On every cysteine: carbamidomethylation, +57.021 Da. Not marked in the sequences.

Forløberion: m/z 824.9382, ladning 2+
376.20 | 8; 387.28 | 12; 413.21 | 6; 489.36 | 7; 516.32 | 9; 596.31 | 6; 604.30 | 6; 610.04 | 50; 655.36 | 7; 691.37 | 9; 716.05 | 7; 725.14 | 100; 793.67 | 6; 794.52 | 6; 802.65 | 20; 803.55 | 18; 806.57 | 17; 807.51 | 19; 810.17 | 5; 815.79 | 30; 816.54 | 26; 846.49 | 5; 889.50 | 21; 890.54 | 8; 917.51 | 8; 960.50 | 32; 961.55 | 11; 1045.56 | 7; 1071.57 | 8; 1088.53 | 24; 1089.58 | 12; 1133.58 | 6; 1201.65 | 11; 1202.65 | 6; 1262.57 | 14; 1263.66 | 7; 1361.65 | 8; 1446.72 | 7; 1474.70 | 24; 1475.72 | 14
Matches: {"AETELQASFREVLR": "99%"}
Theoretical neutral mass: 1647.8580 Da
Error: +2.3 ppm
Intensity explained: 68%
Cleavages seen: 7 of 13
Neutral mass: 1647.862 Da
Annotation: y3 +VLR = 387.28; y4 +E = 516.32; y8++ = 489.36; y10++ +LQ = 610.04; y12++ +TE = 725.14; b10 = 1133.58; b11 +E = 1262.57; b12 +V = 1361.65; b13 +L = 1474.70; y7-NH3 = 889.50; y9-NH3 = 1088.53; y10-NH3 = 1201.65; y12-H2O++ = 716.05; b4-H2O = 413.21; a13 = 1446.72; y8-NH3 or b9-NH3 = 960.50; precursor-H2O++ = 815.79; y7-NH3 iso1 = 890.54; y9-NH3 iso1 = 1089.58; y10-NH3 iso1 = 1202.65; b11 iso1 = 1263.66; b13 iso1 = 1475.72

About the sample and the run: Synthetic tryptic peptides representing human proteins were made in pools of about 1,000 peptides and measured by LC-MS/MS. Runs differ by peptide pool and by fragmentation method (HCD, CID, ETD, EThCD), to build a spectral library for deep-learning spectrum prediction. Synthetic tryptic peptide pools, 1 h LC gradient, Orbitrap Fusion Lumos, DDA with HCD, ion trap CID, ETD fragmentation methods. The sample: run type: standard; material: synthetic tryptic peptide pool. Precursors were fragmented using CID. Fragments were measured at unit resolution, so match them within 0.5 m/z. Origin: chemical peptide synthesis.